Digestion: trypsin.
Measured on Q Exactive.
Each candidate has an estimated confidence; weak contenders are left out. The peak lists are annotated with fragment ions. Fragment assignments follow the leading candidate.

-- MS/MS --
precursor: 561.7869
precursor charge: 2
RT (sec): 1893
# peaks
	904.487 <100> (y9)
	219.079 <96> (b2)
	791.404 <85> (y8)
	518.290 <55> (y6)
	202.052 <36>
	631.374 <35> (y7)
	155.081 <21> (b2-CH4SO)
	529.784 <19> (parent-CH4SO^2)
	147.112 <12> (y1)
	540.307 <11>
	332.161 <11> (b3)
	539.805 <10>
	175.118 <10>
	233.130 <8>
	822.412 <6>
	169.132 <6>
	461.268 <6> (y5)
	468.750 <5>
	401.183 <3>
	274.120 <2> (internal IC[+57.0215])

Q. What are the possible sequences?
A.
- AM[+15.9949]IC[+57.0215]IGGGSIK: very strong, 99%